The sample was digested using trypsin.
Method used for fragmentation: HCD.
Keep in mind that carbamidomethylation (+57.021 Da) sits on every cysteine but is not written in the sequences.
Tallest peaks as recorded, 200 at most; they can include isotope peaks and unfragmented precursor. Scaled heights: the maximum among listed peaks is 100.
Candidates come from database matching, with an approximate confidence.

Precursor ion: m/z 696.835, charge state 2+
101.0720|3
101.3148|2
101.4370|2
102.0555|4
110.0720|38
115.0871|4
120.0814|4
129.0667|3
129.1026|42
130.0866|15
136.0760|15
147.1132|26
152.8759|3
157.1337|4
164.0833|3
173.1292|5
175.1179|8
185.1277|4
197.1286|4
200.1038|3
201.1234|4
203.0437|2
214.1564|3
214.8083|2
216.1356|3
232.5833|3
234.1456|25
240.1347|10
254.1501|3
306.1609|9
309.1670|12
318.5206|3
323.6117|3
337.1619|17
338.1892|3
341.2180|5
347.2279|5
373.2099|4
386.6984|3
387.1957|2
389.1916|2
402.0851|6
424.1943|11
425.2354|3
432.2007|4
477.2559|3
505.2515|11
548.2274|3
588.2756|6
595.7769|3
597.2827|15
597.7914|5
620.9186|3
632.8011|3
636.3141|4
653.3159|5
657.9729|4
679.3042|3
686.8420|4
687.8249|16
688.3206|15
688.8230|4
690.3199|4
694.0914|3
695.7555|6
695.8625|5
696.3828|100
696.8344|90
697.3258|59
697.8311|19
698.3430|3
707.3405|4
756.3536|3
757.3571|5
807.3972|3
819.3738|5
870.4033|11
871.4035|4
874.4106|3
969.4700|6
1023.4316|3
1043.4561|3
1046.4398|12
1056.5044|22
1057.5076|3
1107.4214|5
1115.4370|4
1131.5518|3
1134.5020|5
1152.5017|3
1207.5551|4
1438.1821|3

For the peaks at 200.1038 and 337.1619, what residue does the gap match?
Delta = 137.0581; match: histidine (H) (residue mass 137.0589).

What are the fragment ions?
101.07 a2 | 102.06 immonium E | 110.07 immonium H | 129.07 b2 | 129.10 y1-H2O | 130.09 y1-NH3 | 136.08 immonium Y | 147.11 y1 | 173.13 internal-LS-CO | 200.10 b3 | 201.12 internal-LS | 216.14 y2-H2O | 234.15 y2 | 309.17 a4 | 337.16 b4 | 347.23 y3 | 424.19 b5 | 505.25 b6-H2O | 588.28 y10-H2O++ | 597.28 y10++ | 632.80 y11++ | 687.82 precursor-H2O++ | 688.32 precursor-H2O++ M+1 | 688.82 precursor-H2O++ M+2 | 690.32 y6-NH3 | 696.83 precursor++ | 707.34 y6 | 757.36 b8 | 870.40 y7 | 871.40 y7 M+1 | 969.47 y8 | 1046.44 b10 | 1056.50 y9 | 1057.51 y9 M+1

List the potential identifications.
AGAHSVYACELSK 0.99